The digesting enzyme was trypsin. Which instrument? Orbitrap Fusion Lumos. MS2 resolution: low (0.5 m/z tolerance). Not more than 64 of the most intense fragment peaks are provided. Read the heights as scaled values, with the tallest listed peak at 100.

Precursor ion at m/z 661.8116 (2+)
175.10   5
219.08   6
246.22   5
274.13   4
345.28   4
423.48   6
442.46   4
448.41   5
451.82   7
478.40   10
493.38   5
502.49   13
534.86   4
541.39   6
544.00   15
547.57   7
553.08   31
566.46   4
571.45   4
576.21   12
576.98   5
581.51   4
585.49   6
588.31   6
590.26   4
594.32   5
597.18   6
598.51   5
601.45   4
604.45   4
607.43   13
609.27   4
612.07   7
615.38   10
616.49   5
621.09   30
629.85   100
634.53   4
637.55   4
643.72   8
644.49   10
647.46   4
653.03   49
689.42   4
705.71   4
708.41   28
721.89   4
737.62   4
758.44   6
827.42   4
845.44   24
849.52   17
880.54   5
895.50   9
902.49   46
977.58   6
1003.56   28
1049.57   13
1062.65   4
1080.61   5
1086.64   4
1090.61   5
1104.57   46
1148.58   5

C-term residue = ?
R = arginine.

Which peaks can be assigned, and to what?
y1 +R 175.10
y2 +V 274.13
y4 +GF 478.40
y5 +E 607.43
y6 +T 708.41
y9 +TGH 1003.56
y9 2+ 502.49
y10 +T 1104.57
y10 2+ 553.08
b2 +AM[Oxidation] 219.08
b6 615.38
b10 1049.57
b11 +V 1148.58
y10-H2O 1086.64
y10-H2O 2+ 544.00
b8 or y7 845.44
y8 or b9 902.49
p-H2O 2+ 653.03
b6 iso1 616.49

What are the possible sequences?
AM[Oxidation]TTGHTEGFVR - almost certain

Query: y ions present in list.
y1, y2, y4, y5, y6, y9 and y10.